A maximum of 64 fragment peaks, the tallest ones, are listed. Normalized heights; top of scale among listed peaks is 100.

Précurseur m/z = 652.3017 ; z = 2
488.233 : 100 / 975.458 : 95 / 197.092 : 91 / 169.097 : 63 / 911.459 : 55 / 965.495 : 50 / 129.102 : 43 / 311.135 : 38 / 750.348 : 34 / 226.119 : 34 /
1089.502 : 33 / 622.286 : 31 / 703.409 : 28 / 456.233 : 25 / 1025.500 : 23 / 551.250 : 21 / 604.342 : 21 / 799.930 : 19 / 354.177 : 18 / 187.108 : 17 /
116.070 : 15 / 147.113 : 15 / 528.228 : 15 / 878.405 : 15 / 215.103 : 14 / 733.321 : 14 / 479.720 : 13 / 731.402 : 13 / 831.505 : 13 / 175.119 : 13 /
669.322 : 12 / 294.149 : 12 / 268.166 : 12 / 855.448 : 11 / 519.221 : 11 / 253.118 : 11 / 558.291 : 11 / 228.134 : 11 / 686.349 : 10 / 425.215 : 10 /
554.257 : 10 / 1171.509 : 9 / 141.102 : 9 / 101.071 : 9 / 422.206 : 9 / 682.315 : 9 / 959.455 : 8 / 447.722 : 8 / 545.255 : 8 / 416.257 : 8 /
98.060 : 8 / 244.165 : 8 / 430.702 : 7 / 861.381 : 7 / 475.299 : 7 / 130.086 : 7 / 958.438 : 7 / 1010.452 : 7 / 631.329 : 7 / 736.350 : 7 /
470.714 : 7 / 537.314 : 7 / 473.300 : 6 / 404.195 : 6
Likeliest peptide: (ac)-TANPQQAEQM(ox)K
Match confidence: strong, 85%
Calculated monoisotopic mass: 1302.5874 Da
Mass error: +1.1 ppm
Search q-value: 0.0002
Neutral mass: 1302.589 Da
Stretches of unproven order: T1-A2
Marked peaks: [(101.071, "immonium Q"), (116.070, "a1"), (129.102, "y1-H2O"), (130.086, "y1-NH3"), (147.113, "y1"), (187.108, "a2"), (197.092, "b2-H2O"), (215.103, "b2"), (226.119, "int(PQ)"), (294.149, "y2"), (311.135, "b3-H2O"), (354.177, "int(PQQ)"), (404.195, "y3-H2O"), (422.206, "y3"), (425.215, "int(PQQA)"), (430.702, "y7-H2O^2+"), (456.233, "y8-CH4SO^2+"), (479.720, "y8-NH3^2+"), (488.233, "y8^2+"), (545.255, "y9^2+"), (551.250, "y4"), (554.257, "b5"), (558.291, "y5-CH4SO"), (622.286, "y5"), (682.315, "b6"), (686.349, "y6-CH4SO"), (733.321, "y6-NH3"), (750.348, "y6"), (861.381, "y7-NH3"), (878.405, "y7"), (911.459, "y8-CH4SO"), (958.438, "y8-NH3"), (975.458, "y8"), (1010.452, "b9"), (1025.500, "y9-CH4SO"), (1089.502, "y9")]

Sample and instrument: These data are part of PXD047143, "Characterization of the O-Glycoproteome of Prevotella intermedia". The sample originates from Prevotella intermedia ATCC 25611 = DSM 20706. Sample conditions: strain: ATCC 25611. Digestion enzyme: trypsin. Note that the instrument was Orbitrap Fusion Lumos.